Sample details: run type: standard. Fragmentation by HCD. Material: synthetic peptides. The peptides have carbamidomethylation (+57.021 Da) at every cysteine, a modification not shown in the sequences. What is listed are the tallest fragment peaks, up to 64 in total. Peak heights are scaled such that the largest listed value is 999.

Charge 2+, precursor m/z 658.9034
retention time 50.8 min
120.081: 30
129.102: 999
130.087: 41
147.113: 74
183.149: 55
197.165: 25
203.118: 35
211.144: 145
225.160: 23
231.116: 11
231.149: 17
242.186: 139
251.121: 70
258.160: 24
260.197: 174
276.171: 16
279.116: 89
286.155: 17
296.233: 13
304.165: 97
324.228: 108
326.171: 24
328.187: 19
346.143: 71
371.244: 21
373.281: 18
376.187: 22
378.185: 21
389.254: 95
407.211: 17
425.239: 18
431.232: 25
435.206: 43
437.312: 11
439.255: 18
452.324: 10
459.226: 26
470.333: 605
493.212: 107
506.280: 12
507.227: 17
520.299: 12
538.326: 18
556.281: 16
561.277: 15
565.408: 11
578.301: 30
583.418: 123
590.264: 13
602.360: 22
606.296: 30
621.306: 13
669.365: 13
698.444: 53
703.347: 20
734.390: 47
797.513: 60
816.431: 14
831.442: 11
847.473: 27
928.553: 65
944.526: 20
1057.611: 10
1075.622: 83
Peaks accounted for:
mz,ion
147.113,y1 +K
260.197,y2 +I
373.281,y3 +I
470.333,y4 +P
583.418,y5 +I
698.444,y6 +D
797.513,y7 +V
928.553,y8 +M
1075.622,y9 +F
602.360,y10(2+) +K
242.186,b2 +IK
389.254,b3 +F
520.299,b4 +M
734.390,b6 +VD
847.473,b7 +I
944.526,b8 +P
1057.611,b9 +I
129.102,y1-H2O
130.087,y1-NH3
452.324,y4-H2O
225.160,b2-NH3
371.244,b3-H2O
183.149,IP-CO internal
211.144,IP internal
231.116,MV internal
251.121,FM-CO internal
276.171,KF internal
279.116,FM internal
324.228,IPI internal
326.171,DIP internal
328.187,VDI internal
346.143,MVD internal
378.185,FMV internal
407.211,KFM internal
425.239,VDIP internal
437.312,IPII internal
439.255,DIPI internal
459.226,MVDI internal
493.212,FMVD internal
506.280,KFMV internal
120.081,Imm-F
Best hit: IKFMVDIPIIK
Confidence: 0.99
Modified residues: none | Monoisotopic mass: 1315.7938 Da | Precursor mass error: -1.2 ppm | Explained intensity: 87% | Cleavages seen: 10 of 10 | Observed mass: 1315.792 Da